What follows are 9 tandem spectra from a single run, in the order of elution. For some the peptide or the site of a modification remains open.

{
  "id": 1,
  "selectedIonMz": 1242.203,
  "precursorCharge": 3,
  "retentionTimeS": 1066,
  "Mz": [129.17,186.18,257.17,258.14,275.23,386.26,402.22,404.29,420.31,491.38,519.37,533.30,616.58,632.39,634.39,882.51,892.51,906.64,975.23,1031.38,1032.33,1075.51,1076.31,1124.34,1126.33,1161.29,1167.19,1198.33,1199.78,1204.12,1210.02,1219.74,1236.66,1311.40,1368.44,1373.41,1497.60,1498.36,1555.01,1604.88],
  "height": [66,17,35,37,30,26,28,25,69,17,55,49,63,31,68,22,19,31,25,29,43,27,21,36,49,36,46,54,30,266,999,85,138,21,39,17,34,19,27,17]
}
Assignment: AGKYVDEENS(ph)DGETSNHRLQETSSQSYVEEQK
Estimated confidence: 30%
Lower-ranked matches: AGKYVDEENSDGETS(ph)NHRLQETSSQSYVEEQK (25%); AGKYVDEENSDGET(ph)SNHRLQETSSQSYVEEQK (15%); AGKYVDEENSDGETSNHRLQETS(ph)SQSYVEEQK (10%)
Precursor neutral mass: 3723.587 Da
Matched peaks under the best match:
  275.23 y2+
  404.29 y3+
  533.30 y4+
  632.39 y5+
  882.51 y7+
  906.64 y15++
  975.23 y16++
  1126.33 y19++
  1199.78 y30+++
  420.31 b4+
  519.37 b5+
  634.39 b6+
  892.51 b8+
  386.26 y3-H2O+
  1311.40 y23-H3PO4++
  1368.44 y24-H3PO4++
  1555.01 y27-H3PO4++
  402.22 b4-H2O+
  1373.41 b25-H3PO4++
  1210.02 prec-H3PO4+++
  1236.66 prec-H2O+++

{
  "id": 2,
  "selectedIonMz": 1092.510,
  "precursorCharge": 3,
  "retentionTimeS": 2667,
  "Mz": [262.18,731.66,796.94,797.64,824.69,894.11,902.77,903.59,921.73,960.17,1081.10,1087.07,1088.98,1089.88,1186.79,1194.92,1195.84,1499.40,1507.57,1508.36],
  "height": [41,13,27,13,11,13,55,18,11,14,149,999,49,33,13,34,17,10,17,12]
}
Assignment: QQQEEEDLNLEDRGEETVLGGGTREAESR picked at isotope +1
Estimated confidence: 85%
Lower-ranked matches: none found
Matched intensity: 20% | Cleavages seen: 4 of 28 | Precursor neutral mass: 3274.508 Da (M+1 peak)
Matched peaks:
  262.18 y2+
  902.77 y17++
  1081.10 y20++
  1194.92 y22++
  796.94 y22+++

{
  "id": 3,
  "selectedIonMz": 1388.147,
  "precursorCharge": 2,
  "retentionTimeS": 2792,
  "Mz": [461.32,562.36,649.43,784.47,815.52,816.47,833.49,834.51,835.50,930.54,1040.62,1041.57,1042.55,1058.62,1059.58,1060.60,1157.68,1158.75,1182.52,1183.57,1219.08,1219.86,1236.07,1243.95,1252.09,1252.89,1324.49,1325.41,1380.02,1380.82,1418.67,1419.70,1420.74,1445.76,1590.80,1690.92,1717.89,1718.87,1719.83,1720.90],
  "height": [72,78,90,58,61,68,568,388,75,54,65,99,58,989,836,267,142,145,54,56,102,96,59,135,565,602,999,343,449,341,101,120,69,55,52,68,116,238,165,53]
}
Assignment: RENFC(gsh)NIHVSLVPQPSSTGEQK
Estimated confidence: 35%
Lower-ranked matches: none found
Precursor neutral mass: 2774.279 Da
Matched peaks:
  461.32 y4+
  562.36 y5+
  649.43 y6+
  833.49 y8+
  1058.62 y10+
  1157.68 y11+
  1182.52 b7+
  1418.67 b9+
  1717.89 b12+
  815.52 y8-H2O+
  816.47 y8-NH3+
  1040.62 y10-H2O+
  1590.80 a11+
  1041.57 y10-NH3+ or a6+
  834.51 y8+ isotope
  1059.58 y10+ isotope

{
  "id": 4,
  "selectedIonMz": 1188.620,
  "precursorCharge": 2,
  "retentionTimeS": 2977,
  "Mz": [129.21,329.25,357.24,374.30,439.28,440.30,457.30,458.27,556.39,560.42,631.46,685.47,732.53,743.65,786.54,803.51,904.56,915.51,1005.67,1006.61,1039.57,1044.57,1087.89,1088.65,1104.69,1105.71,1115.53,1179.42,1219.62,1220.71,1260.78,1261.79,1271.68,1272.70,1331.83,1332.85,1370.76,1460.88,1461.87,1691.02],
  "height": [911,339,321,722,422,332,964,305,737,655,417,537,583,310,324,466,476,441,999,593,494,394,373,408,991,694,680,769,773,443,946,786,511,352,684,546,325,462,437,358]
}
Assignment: AEKQVETEEAGVVTTATASVNLK picked at isotope +1
Estimated confidence: 99%
Lower-ranked matches: none found
Matched intensity: 85% | Cleavages seen: 16 of 22 | Precursor neutral mass: 2375.225 Da (M+1 peak)
Matched peaks:
  374.30 y3+
  560.42 y5+
  631.46 y6+
  732.53 y7+
  803.51 y8+
  904.56 y9+
  1005.67 y10+
  1104.69 y11+
  1260.78 y13+
  1331.83 y14+
  1460.88 y15+
  1691.02 y17+
  329.25 b3+
  457.30 b4+
  556.39 b5+
  685.47 b6+
  786.54 b7+
  915.51 b8+
  1044.57 b9+
  1115.53 b10+
  1271.68 b12+
  1370.76 b13+
  129.21 y1-H2O+
  439.28 b4-H2O+
  1179.42 prec-H2O++
  458.27 b4+ isotope
  1006.61 y10+ isotope
  1105.71 y11+ isotope
  1261.79 y13+ isotope
  1272.70 b12+ isotope
  1332.85 y14+ isotope
  1461.87 y15+ isotope

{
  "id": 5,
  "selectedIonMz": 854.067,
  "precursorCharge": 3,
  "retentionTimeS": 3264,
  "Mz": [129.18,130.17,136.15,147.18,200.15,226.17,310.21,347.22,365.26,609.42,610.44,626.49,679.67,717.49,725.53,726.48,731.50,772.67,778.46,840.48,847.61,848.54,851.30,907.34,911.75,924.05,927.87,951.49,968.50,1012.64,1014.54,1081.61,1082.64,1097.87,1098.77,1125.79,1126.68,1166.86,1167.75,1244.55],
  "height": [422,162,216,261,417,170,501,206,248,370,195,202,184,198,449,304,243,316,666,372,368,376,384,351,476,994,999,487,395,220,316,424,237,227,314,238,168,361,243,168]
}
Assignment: NIHGYMKDIENYIQDGKDDYK picked at isotope +1
Estimated confidence: 99%
Lower-ranked matches: none found
Matched intensity: 47% | Cleavages seen: 10 of 20 | Precursor neutral mass: 2559.179 Da (M+1 peak)
Matched peaks:
  147.18 y1+
  310.21 y2+
  725.53 y6+
  840.48 y7+
  968.50 y8+
  1081.61 y9+
  1244.55 y10+
  679.67 y11++
  1097.87 y18++
  1166.86 y19++
  778.46 y19+++
  365.26 b3+
  1125.79 b19++
  129.18 y1-H2O+
  951.49 y8-NH3+
  347.22 b3-H2O+
  200.15 a2+
  136.15 Y immonium
  1082.64 y9+ isotope

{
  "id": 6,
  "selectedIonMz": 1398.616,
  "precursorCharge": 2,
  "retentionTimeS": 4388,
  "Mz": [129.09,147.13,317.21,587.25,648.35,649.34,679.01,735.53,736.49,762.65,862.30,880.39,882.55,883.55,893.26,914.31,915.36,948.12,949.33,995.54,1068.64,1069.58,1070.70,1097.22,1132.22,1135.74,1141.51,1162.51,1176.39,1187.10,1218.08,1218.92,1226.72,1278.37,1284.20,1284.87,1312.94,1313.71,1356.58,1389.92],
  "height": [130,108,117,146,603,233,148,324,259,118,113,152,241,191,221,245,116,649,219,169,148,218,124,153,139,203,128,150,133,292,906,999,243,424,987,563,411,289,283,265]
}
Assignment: SEDDSAKFDSNEEDSASVFSPSFGLK picked at isotope +1
Estimated confidence: 90%
Lower-ranked matches: none found
Matched intensity: 24% | Cleavages seen: 9 of 25 | Precursor neutral mass: 2795.217 Da (M+1 peak)
Matched peaks:
  147.13 y1+
  317.21 y3+
  648.35 y6+
  735.53 y7+
  882.55 y8+
  1068.64 y10+
  1226.72 y12+
  880.39 b8+
  995.54 b9+
  129.09 y1-H2O+
  587.25 b6-H2O+
  862.30 b8-H2O+
  649.34 y6+ isotope

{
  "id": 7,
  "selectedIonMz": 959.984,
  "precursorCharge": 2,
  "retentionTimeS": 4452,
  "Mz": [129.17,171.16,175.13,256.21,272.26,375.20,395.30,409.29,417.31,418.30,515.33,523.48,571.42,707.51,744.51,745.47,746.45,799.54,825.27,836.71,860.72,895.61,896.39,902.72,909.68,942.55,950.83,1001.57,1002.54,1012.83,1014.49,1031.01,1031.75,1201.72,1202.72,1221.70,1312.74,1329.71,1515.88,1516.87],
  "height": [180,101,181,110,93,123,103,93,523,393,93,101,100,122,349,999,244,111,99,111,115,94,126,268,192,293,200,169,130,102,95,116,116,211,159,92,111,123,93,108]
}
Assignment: TPGFSVQSISDFEKFTK picked at isotope +1
Estimated confidence: 99%
Lower-ranked matches: none found
Matched intensity: 35% | Cleavages seen: 9 of 16 | Precursor neutral mass: 1917.953 Da (M+1 peak)
Matched peaks:
  395.30 y3+
  523.48 y4+
  799.54 y6+
  1001.57 y8+
  1201.72 y10+
  1329.71 y11+
  1515.88 y13+
  860.72 y15++
  256.21 b3+
  129.17 y1-H2O+
  896.39 y7-H2O+
  1312.74 y11-NH3+
  571.42 b6-H2O+
  171.16 a2+
  375.20 a4+
  950.83 prec-H2O++
  1002.54 y8+ isotope
  1202.72 y10+ isotope
  1516.87 y13+ isotope

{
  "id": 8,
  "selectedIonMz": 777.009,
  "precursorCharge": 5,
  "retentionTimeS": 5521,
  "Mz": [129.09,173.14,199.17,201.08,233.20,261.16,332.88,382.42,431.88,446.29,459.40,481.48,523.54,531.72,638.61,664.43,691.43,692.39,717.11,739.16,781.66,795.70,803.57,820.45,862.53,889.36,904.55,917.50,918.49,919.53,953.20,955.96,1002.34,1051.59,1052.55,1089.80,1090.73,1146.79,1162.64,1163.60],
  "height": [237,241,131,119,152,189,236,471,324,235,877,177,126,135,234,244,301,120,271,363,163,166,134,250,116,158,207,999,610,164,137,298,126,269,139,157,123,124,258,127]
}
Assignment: SIKPTHVVVTLEDGIIGCIHASHILDDVPEGTSPTTK picked at isotope +1
Estimated confidence: 90%
Lower-ranked matches: none found
Matched intensity: 64% | Cleavages seen: 13 of 36 | Precursor neutral mass: 3880.009 Da (M+1 peak)
Matched peaks:
  446.29 y4+
  691.43 y7+
  820.45 y8+
  917.50 y9+
  459.40 y9++
  953.20 y18++
  1089.80 y21++
  201.08 b2+
  664.43 b6+
  332.88 b6++
  382.42 b7++
  862.53 b8+
  431.88 b8++
  481.48 b9++
  739.16 b14++
  795.70 b15++
  129.09 y1-H2O+
  173.14 a2+
  692.39 y7+ isotope
  918.49 y9+ isotope

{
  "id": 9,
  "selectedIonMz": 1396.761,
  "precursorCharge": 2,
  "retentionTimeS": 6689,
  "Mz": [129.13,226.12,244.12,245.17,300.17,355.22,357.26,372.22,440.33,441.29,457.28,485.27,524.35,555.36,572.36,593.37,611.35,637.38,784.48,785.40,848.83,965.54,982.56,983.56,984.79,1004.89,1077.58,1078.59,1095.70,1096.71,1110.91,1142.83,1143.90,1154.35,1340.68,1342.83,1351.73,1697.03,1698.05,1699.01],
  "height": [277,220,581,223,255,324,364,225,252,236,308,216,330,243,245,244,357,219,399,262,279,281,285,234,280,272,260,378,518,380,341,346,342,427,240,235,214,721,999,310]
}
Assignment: LNSGISPDPTLPQESISASLNSLLLPK picked at isotope +1
Estimated confidence: 90%
Lower-ranked matches: none found
Matched intensity: 62% | Cleavages seen: 11 of 26 | Precursor neutral mass: 2791.507 Da (M+1 peak)
Matched peaks:
  244.12 y2+
  357.26 y3+
  984.79 y9+
  1142.83 y11+
  1342.83 y13+
  1697.03 y16+
  1004.89 y19++
  1110.91 y21++
  1154.35 y22++
  372.22 b4+
  485.27 b5+
  572.36 b6+
  982.56 b10+
  1095.70 b11+
  129.13 y1-H2O+
  226.12 y2-H2O+
  355.22 b4-NH3+
  555.36 b6-NH3+
  965.54 b10-NH3+
  1077.58 b11-H2O+
  1078.59 b11-NH3+
  457.28 a5+
  784.48 b8+ or y7+
  1096.71 b11+ isotope

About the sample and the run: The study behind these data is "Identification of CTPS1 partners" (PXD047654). Taxonomy: Homo sapiens. Conditions of this sample: strain: HEK293T; material: cells; extract: GFP-Trap immunoprecipitate, on-bead tryptic digest. Proteolysis was carried out with trypsin. Data were collected with HCD fragmentation on Orbitrap Fusion. MS2 resolution: low (0.5 m/z tolerance).